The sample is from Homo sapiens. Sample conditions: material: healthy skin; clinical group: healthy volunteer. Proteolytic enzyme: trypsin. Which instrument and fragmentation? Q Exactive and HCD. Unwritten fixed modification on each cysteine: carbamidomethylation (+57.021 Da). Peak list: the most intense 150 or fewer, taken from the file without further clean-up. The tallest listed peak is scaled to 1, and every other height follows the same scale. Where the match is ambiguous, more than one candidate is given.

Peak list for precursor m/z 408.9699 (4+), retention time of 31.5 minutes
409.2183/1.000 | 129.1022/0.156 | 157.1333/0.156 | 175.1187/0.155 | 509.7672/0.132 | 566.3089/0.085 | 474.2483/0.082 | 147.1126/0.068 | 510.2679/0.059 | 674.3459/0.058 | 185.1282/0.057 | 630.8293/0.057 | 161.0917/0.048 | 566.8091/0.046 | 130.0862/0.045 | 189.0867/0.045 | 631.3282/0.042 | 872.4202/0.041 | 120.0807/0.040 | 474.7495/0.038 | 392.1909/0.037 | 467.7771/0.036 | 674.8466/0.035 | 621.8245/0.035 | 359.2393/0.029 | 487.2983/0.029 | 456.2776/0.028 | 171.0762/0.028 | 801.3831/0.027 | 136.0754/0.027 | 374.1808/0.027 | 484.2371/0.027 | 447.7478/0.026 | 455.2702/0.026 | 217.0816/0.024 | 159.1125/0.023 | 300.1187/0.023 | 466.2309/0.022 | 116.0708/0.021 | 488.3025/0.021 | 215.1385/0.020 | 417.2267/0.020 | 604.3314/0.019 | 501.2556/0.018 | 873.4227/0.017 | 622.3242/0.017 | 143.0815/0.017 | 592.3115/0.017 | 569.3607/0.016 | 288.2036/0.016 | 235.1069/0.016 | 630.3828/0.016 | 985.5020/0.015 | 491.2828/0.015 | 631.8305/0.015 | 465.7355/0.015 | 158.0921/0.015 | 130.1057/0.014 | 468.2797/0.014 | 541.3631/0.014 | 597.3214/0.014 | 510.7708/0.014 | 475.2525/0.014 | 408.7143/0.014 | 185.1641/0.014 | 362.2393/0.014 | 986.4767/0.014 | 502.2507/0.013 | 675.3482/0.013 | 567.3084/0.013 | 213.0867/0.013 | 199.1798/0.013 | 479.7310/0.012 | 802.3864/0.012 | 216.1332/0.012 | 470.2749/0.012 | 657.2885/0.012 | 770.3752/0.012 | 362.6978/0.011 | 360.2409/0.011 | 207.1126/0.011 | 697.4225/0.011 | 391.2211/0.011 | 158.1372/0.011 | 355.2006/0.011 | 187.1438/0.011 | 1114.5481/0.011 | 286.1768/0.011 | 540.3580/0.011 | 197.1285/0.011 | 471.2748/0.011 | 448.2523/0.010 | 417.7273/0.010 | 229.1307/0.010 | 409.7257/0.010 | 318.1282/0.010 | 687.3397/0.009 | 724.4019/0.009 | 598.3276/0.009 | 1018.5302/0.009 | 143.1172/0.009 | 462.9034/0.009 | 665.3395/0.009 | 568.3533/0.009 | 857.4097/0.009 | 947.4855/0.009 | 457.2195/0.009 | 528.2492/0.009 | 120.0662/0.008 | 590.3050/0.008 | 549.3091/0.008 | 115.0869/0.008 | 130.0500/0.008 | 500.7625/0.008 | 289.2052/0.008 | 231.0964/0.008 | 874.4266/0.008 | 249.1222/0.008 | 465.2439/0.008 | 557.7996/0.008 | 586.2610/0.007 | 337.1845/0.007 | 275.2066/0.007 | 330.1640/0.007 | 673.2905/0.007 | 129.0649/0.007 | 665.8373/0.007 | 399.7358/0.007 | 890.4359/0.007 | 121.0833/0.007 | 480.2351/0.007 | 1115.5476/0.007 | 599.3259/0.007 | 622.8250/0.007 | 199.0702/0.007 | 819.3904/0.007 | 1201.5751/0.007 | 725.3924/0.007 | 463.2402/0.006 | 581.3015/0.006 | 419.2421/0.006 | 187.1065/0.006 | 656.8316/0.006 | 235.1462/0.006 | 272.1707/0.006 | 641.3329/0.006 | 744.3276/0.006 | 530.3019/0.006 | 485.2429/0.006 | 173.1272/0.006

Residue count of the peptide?
15 residues.

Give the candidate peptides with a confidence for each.
ALTSELANARDESKK - confident, 99%

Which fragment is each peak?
{"147.1126": "y(1) +K", "275.2066": "y(2) +K", "362.2393": "y(3) +S", "491.2828": "y(4) +E", "417.2267": "y(7)++ +ARD", "947.4855": "y(8) +N", "474.2483": "y(8)++", "1018.5302": "y(9) +A", "509.7672": "y(9)++", "566.3089": "y(10)++ +L", "630.8293": "y(11)++ +E", "674.3459": "y(12)++ +S", "185.1282": "b(2) +AL", "286.1768": "b(3) +T", "502.2507": "b(5) +SE", "129.1022": "y(1)-H2O", "130.0862": "y(1)-NH3", "465.2439": "y(8)-H2O++", "465.7355": "y(8)-NH3++", "500.7625": "y(9)-H2O++", "501.2556": "y(9)-NH3++", "557.7996": "y(10)-NH3++", "621.8245": "y(11)-H2O++", "665.3395": "y(12)-H2O++", "355.2006": "b(4)-H2O", "484.2371": "b(5)-H2O", "597.3214": "b(6)-H2O", "157.1333": "a(2)", "300.1187": "internal-TSE-H2O", "318.1282": "internal-TSE", "330.1640": "internal-SEL", "130.1057": "y(1)-H2O M+1", "158.1372": "a(2) M+1", "417.7273": "y(7)++ M+1", "474.7495": "y(8)++ M+1", "475.2525": "y(8)++ M+2", "485.2429": "b(5)-H2O M+1", "510.2679": "y(9)++ M+1", "510.7708": "y(9)++ M+2", "566.8091": "y(10)++ M+1", "567.3084": "y(10)++ M+2", "598.3276": "b(6)-H2O M+1", "599.3259": "b(6)-H2O M+2", "622.3242": "y(11)-H2O++ M+1", "622.8250": "y(11)-H2O++ M+2", "631.3282": "y(11)++ M+1", "631.8305": "y(11)++ M+2", "665.8373": "y(12)-H2O++ M+1", "674.8466": "y(12)++ M+1", "675.3482": "y(12)++ M+2"}